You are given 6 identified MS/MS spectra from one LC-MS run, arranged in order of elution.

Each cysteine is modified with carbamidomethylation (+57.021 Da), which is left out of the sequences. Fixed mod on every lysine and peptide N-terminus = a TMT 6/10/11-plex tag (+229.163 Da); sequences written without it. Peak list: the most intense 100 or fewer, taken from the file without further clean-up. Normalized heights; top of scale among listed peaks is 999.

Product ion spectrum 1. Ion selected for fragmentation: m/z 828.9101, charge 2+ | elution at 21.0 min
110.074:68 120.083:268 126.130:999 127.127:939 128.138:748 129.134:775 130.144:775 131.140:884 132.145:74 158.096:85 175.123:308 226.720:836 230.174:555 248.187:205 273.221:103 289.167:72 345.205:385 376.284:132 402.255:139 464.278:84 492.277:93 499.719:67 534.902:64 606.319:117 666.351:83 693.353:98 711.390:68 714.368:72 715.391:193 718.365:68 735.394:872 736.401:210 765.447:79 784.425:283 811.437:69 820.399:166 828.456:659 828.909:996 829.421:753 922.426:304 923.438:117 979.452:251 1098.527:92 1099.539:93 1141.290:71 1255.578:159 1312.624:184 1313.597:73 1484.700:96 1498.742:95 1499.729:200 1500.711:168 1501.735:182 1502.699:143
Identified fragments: 120.08 is F immonium, 126.13 is reporter, 127.13 is reporter, 128.14 is reporter, 129.13 is reporter, 130.14 is reporter, 131.14 is reporter, 132.15 is reporter 13C, 158.10 is y1-NH3, 175.12 is y1, 230.17 is cleaved tag, 289.17 is y2, 345.21 is b1, 402.26 is y3, 464.28 is a2, 492.28 is b2, 606.32 is b3, 693.35 is b4, 718.37 is y6-NH3, 735.39 is y6, 736.40 is y6 13C, 820.40 is p-NH3^2+, 828.91 is p^2+, 829.42 is p^2+ 13C, 922.43 is b6, 923.44 is b6 13C, 979.45 is b7, 1255.58 is b9, 1312.62 is y11
Putative peptide: DFNSNN(+0.98)GFELNR (prob. 99%)
Modifications: deamidation on N6
Calculated monoisotopic mass: 1655.7743 Da
Error: +18.9 ppm

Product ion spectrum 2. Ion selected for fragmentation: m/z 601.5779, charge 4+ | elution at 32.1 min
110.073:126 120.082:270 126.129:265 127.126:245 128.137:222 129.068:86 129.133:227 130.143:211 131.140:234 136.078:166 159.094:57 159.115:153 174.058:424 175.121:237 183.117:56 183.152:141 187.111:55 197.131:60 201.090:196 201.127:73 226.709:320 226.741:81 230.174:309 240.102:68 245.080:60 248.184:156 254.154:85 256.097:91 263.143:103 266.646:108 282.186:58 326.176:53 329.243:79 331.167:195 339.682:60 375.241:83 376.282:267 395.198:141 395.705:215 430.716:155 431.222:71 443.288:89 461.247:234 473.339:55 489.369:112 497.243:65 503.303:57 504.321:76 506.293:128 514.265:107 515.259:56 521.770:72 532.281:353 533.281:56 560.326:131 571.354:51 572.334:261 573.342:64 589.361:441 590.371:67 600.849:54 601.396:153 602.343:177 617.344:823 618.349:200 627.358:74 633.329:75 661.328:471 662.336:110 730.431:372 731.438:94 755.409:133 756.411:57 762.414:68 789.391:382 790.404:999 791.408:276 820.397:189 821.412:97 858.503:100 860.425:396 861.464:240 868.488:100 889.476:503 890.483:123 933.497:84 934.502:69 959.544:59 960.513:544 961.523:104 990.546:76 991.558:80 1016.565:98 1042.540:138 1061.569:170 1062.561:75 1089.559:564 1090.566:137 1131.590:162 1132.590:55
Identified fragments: 126.13 is reporter, 127.13 is reporter, 128.14 is reporter, 129.13 is reporter, 130.14 is reporter, 131.14 is reporter, 175.12 is y1, 230.17 is cleaved tag, 375.24 is y3, 461.25 is b2, 503.30 is y4, 514.27 is b3-H2O, 532.28 is b3, 533.28 is b3 13C, 560.33 is y5, 617.34 is y6, 618.35 is y6 13C, 633.33 is a4, 661.33 is b4, 662.34 is b4 13C, 730.43 is y7, 731.44 is y7 13C, 789.39 is b5, 858.50 is y8, 860.43 is b6, 959.54 is y9, 1016.57 is y10, 1042.54 is b8-H2O, 1131.59 is y11, 1132.59 is y11 13C
Putative peptide: ACAEQALSVLN(+0.98)GTQLGGQSIR (prob. 90%)
Modifications: deamidation on N11
Calculated monoisotopic mass: 2402.2427 Da
Error: +16.6 ppm

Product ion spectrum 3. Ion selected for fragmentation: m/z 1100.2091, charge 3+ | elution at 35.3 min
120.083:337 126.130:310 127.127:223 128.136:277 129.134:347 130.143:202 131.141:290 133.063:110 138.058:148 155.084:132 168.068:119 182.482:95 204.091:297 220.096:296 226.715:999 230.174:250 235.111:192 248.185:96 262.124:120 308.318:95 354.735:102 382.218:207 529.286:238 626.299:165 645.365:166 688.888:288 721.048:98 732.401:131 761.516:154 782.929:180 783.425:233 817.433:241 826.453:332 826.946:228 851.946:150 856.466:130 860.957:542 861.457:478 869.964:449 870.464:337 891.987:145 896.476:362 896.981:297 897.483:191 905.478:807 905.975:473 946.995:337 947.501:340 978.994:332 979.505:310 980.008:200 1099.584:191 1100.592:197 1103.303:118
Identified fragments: 120.08 is F immonium, 126.13 is reporter, 127.13 is reporter, 128.14 is reporter, 129.13 is reporter, 130.14 is reporter, 131.14 is reporter, 133.06 is y1, 155.08 is internal PG, 220.10 is y2, 230.17 is cleaved tag, 235.11 is internal FS, 262.12 is internal NF, 382.22 is internal PGLN, 529.29 is internal PGLNF, 645.37 is b9^2+, 688.89 is b10^2+, 732.40 is b11^2+, 761.52 is b3, 782.93 is b12^2+, 783.43 is b12^2+ 13C, 817.43 is b13-H2O^2+, 826.45 is b13^2+, 826.95 is b13^2+ 13C, 860.96 is b14-H2O^2+, 861.46 is b14-H2O^2+ 13C, 869.96 is b14^2+, 870.46 is b14^2+ 13C, 896.48 is b15-H2O^2+, 896.98 is b15-H2O^2+ 13C, 897.48 is b15-H2O^2+ 13C2, 905.48 is b15^2+, 905.98 is b15^2+ 13C, 978.99 is b16^2+, 979.51 is b16^2+ 13C, 980.01 is b16^2+ 13C2
Putative peptide: SSKPESASGSSTSSAM(+15.99)PGLNFNAFDFSN (prob. 90%)
Modifications: oxidation on M16
Calculated monoisotopic mass: 3297.5501 Da
Error: +16.8 ppm

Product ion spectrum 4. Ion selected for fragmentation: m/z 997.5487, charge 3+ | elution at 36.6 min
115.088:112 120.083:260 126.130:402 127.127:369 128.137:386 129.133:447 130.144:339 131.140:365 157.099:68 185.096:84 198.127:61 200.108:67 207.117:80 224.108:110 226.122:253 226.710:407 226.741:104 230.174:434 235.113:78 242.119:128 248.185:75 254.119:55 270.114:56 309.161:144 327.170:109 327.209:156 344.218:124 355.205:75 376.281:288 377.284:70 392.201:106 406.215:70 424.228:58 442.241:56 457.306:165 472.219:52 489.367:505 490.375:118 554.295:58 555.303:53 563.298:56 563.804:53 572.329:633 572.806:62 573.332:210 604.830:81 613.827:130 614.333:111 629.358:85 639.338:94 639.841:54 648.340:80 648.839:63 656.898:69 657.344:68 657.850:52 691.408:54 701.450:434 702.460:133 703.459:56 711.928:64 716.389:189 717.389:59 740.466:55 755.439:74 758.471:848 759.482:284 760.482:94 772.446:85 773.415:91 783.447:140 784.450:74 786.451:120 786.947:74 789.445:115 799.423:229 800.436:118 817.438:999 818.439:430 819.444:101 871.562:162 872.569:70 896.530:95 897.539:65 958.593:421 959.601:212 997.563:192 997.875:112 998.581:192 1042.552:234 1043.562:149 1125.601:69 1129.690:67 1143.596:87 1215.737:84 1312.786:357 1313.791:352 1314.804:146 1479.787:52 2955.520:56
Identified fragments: 120.08 is F immonium, 126.13 is reporter, 127.13 is reporter, 128.14 is reporter, 129.13 is reporter, 130.14 is reporter, 131.14 is reporter, 157.10 is internal PS-CO, 185.10 is internal PS, 198.13 is internal PQ-CO, 200.11 is internal AQ, 207.12 is internal SF-CO, 224.11 is internal PSG-H2O, 226.12 is internal PQ, 230.17 is cleaved tag, 235.11 is internal SF, 242.12 is internal PSG, 270.11 is internal GPD, 309.16 is internal TPQ-H2O, 327.17 is internal TPQ, 344.22 is b1, 355.21 is internal PSGI, 376.28 is y1, 377.28 is y1 13C, 442.24 is internal PSGIS, 457.31 is b2, 489.37 is y2, 490.38 is y2 13C, 572.33 is b3, 573.33 is b3 13C, 629.36 is b4, 656.90 is y11^2+, 701.45 is y4, 702.46 is y4 13C, 703.46 is y4 13C2, 711.93 is y12-H2O^2+, 716.39 is b5, 717.39 is b5 13C, 740.47 is y5-H2O, 758.47 is y5, 759.48 is y5 13C, 760.48 is y5 13C2, 789.45 is a6, 799.42 is b6-H2O, 800.44 is b6-H2O 13C, 817.44 is b6, 818.44 is b6 13C, 819.44 is b6 13C2, 871.56 is y6, 872.57 is y6 13C, 958.59 is y7, 959.60 is y7 13C, 1042.55 is b8, 1043.56 is b8 13C, 1125.60 is b9-H2O, 1143.60 is b9, 1215.74 is y10, 1312.79 is y11, 1313.79 is y11 13C, 1314.80 is y11 13C2
Putative peptide: NLN(+0.98)GSTPQTTSFAQPSGISLGPDLK picked at isotope +1 (prob. 90%)
Modifications: deamidation on N3
Calculated monoisotopic mass: 2988.5810 Da

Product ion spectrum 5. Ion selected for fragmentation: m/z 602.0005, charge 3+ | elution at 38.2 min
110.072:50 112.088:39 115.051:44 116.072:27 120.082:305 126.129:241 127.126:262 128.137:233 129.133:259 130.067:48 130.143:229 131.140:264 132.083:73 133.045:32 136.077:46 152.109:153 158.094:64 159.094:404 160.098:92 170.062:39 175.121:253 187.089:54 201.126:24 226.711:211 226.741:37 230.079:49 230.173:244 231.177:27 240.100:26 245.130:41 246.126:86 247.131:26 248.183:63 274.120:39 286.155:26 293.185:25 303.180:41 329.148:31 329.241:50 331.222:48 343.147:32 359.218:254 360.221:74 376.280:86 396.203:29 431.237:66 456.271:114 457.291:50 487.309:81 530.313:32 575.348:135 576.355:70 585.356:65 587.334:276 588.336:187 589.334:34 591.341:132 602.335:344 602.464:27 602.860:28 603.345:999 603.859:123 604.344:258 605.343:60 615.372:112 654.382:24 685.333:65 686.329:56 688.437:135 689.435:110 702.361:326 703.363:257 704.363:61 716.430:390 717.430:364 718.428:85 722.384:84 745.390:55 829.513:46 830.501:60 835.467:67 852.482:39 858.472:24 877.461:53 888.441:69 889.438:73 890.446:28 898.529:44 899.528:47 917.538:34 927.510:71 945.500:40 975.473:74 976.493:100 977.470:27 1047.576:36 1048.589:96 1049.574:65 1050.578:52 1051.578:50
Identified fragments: 112.09 is R-NH3 immonium, 120.08 is F immonium, 126.13 is reporter, 127.13 is reporter, 128.14 is reporter, 129.13 is reporter, 130.14 is reporter, 131.14 is reporter, 158.09 is y1-NH3, 159.09 is W immonium, 160.10 is W immonium 13C, 175.12 is y1, 201.13 is internal IS, 230.17 is cleaved tag, 231.18 is cleaved tag 13C, 245.13 is internal PF, 246.13 is internal SW-CO, 247.13 is internal SW-CO 13C, 274.12 is internal SW, 286.16 is y2-NH3, 303.18 is y2, 331.22 is a1, 359.22 is b1, 360.22 is b1 13C, 431.24 is y3, 456.27 is b2, 530.31 is y4, 575.35 is a3, 576.36 is a3 13C, 587.33 is y5, 588.34 is y5 13C, 589.33 is y5 13C2, 685.33 is y6-NH3, 686.33 is y6-NH3 13C, 688.44 is a4, 689.44 is a4 13C, 702.36 is y6, 703.36 is y6 13C, 704.36 is y6 13C2, 716.43 is b4, 717.43 is b4 13C, 718.43 is b4 13C2, 829.51 is b5, 888.44 is y7, 889.44 is y7 13C, 890.45 is y7 13C2, 898.53 is b6-H2O, 899.53 is b6-H2O 13C, 975.47 is y8
Putative peptide: EPFLISWN(+0.98)GVQQR (prob. 99%)
Modifications: deamidation on N8
Calculated monoisotopic mass: 1802.9518 Da
Error: +15.4 ppm

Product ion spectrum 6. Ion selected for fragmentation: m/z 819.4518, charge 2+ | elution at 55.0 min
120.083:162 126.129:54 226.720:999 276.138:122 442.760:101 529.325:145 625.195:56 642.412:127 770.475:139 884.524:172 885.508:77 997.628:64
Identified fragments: 120.08 is F immonium, 126.13 is reporter, 276.14 is y2-H2O, 529.33 is b3, 642.41 is b4, 770.48 is b5, 884.52 is b6, 997.63 is b7
Putative peptide: GEILQNLAEFQF (prob. 90%)
Modifications: only the fixed ones
Calculated monoisotopic mass: 1636.8664 Da
Error: +13.8 ppm

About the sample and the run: This one is from Arabidopsis thaliana. The sample: material: whole seedlings. Protein cleavage by trypsin. The instrument was Q Exactive, and the fragmentation method was HCD.